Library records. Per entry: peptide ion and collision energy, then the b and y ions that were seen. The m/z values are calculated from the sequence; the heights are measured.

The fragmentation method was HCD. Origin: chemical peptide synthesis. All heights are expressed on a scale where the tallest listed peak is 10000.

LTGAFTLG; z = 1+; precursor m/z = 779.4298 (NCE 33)
189.123 [3828] [y2]
215.139 [8022] [b2]
272.160 [4197] [b3]
290.171 [1975] [y3]
343.198 [10000] [b4]
437.239 [1605] [y4]
490.266 [5308] [b5]
591.314 [4197] [b6]
704.398 [1729] [b7]

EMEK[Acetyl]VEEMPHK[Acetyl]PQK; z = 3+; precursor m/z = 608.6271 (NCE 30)
147.113 [1801] [y1]
261.090 [1100] [b2]
340.198 [800] [y5²⁺]
372.224 [3999] [y3]
388.724 [3999] [y6²⁺]
390.133 [200] [b3]
454.245 [2100] [y7²⁺]
518.766 [1801] [y8²⁺]
542.330 [1700] [y4]
583.287 [7100] [y9²⁺]
632.821 [10000] [y10²⁺]
679.389 [1000] [y5]
717.874 [2900] [y11²⁺]
776.441 [7500] [y6]
782.395 [2400] [y12²⁺]
907.482 [1300] [y7]
917.392 [200] [b7]
1036.524 [1300] [y8]
1165.567 [1500] [y9]
1264.635 [900] [y10]

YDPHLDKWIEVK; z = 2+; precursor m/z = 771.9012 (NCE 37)
147.113 [10000] [y1]
246.181 [8398] [y2]
279.098 [2400] [b2]
375.224 [3401] [y3]
376.150 [500] [b3]
488.308 [2700] [y4]
513.209 [1200] [b4]
584.330 [7202] [y9²⁺]
626.293 [900] [b5]
632.856 [5200] [y10²⁺]
674.387 [2100] [y5]
741.320 [700] [b6]
802.482 [2300] [y6]
869.415 [600] [b7]
917.509 [3899] [y7]
1030.593 [5898] [y8]
1167.652 [700] [y9]
1264.705 [600] [y10]
1297.621 [600] [b10]

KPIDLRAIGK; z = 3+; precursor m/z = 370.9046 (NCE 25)
147.113 [400] [y1]
204.134 [600] [y2]
329.224 [9102] [y6²⁺]
386.737 [200] [y7²⁺]
388.255 [100] [y4]
443.279 [800] [y8²⁺]
454.266 [2200] [b4]
482.801 [700] [b9²⁺]
491.806 [10000] [y9²⁺]
544.357 [100] [y5]
657.441 [400] [y6]
772.468 [1400] [y7]
885.552 [400] [y8]

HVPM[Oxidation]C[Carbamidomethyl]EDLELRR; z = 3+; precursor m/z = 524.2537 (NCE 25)
237.135 [3201] [b2]
343.719 [500] [y5²⁺]
667.813 [10000] [y10²⁺]
686.431 [100] [y5]
717.347 [600] [y11²⁺]
885.323 [100] [b7]